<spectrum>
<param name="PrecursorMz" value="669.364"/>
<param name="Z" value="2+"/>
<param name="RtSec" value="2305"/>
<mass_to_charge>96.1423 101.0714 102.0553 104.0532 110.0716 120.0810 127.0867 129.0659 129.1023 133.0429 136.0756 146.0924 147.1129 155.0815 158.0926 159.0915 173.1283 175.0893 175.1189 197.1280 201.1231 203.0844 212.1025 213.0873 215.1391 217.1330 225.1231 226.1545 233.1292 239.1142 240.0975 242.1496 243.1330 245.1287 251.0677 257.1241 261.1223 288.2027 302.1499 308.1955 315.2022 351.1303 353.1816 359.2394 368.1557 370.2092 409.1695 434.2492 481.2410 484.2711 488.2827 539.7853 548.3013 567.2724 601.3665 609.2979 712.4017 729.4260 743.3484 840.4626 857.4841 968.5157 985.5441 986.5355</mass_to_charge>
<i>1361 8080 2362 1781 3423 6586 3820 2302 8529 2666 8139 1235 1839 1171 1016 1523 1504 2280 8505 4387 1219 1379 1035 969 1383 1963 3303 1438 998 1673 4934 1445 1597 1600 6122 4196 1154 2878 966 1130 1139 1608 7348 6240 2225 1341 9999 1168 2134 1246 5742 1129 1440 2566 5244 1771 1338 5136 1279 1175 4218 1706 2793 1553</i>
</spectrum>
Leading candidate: [Gln->pyro-Glu]-QLQQQQLEALR
Probability correct: 0.99
Also possible: n/a
Chemical formula: C57H96N18O19 | Calculated mass: 1336.7099 Da | Bond coverage: 9 of 10 | Observed mass: 1336.713 Da | Residues the ladder does not order: Q1-L2
Marked peaks: 175.1189 y1, 288.2027 y2, 359.2394 y3, 488.2827 y4, 601.3665 y5, 729.4260 y6, 857.4841 y7, 985.5441 y8, 225.1231 b2, 353.1816 b3, 481.2410 b4, 609.2979 b5, 158.0926 y1-NH3, 712.4017 y6-NH3, 840.4626 y7-NH3, 968.5157 y8-NH3, 484.2711 y8-H2O²⁺, 548.3013 y9-H2O²⁺, 197.1280 a2, 370.2092 int LQQ, 101.0714 immonium Q, 102.0553 immonium E

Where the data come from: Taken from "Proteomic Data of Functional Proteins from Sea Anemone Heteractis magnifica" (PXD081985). Sample details: organism: Heteractis magnifica; material: tentacle tissue. Proteins were digested with trypsin. Acquisition: HCD on Q Exactive.